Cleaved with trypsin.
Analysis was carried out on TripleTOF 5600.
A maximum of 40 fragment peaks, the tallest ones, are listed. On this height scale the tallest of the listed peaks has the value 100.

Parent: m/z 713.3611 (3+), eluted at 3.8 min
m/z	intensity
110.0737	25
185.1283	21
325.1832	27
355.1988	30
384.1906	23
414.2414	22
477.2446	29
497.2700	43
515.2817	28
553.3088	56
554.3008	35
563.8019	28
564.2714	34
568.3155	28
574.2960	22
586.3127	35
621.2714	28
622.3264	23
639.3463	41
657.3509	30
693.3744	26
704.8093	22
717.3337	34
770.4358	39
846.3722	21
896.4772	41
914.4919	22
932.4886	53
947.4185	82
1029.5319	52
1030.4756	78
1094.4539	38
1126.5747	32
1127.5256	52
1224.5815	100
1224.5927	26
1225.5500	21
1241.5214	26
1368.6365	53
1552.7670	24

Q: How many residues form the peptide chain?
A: Its length is 23 residues.

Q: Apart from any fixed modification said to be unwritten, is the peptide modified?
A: Yes (phosphorylation on S18).

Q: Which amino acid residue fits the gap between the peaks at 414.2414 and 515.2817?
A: Difference 101.0403, in line with threonine (T) (residue mass 101.0477).

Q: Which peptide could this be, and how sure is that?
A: LAASATAALGSPPPAAAS(ph)PTAHK
Confidence: confident

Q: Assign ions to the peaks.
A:
mz,ion
1224.5815,y12+
1030.4756,y10+
553.3088,y5+
1368.6365,y14+
932.4886,y10-H3PO4+
1029.5319,y11-H3PO4+
1127.5256,y11+
497.2700,b6-H2O+
639.3463,b8-H2O+
896.4772,b11-H2O+
770.4358,b9+
586.3127,b7+
564.2714,y11++
355.1988,int LGSP
657.3509,b8+
568.3155,b7-H2O+
515.2817,b6+
563.8019,y12-H3PO4++
325.1832,b4-H2O+
693.3744,y7-H3PO4+
110.0737,immonium H
1552.7670,y16+
622.3264,y6-H3PO4+
914.4919,b11+
414.2414,b5+
185.1283,b2+